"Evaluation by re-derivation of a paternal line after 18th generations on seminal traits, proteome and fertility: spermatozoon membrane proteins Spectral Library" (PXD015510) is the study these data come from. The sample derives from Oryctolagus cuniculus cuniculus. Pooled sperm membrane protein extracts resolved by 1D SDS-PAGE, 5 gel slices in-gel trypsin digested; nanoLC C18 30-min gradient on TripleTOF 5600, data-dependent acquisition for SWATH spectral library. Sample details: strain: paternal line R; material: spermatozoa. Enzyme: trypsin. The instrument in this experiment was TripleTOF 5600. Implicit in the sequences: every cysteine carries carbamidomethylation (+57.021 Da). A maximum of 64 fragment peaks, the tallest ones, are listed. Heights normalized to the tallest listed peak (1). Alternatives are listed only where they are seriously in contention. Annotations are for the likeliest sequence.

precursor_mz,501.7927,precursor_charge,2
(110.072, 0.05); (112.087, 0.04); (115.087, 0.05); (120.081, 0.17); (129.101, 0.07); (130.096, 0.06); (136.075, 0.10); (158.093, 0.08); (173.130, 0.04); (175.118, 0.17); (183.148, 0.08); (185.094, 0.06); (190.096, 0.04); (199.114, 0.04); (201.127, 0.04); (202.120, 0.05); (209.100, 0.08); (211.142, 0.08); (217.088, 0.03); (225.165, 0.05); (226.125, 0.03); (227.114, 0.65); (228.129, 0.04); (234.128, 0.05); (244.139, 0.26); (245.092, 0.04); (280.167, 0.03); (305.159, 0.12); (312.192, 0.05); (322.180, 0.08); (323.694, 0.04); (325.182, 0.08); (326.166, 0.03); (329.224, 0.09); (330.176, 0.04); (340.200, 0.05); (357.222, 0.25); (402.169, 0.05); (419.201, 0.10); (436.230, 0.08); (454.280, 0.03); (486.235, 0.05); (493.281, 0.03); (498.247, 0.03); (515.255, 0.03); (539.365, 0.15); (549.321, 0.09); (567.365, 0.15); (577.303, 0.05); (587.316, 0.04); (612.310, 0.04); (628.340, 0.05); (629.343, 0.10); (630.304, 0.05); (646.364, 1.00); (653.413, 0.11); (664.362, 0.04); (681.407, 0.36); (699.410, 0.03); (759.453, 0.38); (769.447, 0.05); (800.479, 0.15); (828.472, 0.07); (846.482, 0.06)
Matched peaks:
  646.364 y5+
  227.114 b2-NH3+
  759.453 y6+
  681.407 b6+
  244.139 b2+
  357.222 b3+
  120.081 imm(F)
  175.118 y1+
  567.365 b5+
  800.479 a7+
  539.365 a5+
  305.159 y2-NH3+
  653.413 a6+
  629.343 y5-NH3+
  419.201 y3-NH3+
  329.224 a3+
  549.321 y4+
  158.093 y1-NH3+
  436.230 y3+
  828.472 b7+
  340.200 b3-NH3+
  112.087 imm(R-NH3)
  454.280 b4+
  493.281 parent-NH3++
Call: SRIPLNFR - confident
Chemical formula: C45H75N15O11
Calculated monoisotopic mass: 1001.5770 Da
Precursor error: -6.2 ppm
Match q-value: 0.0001
Observed mass: 1001.571 Da
Residues the ladder does not order: S1-R2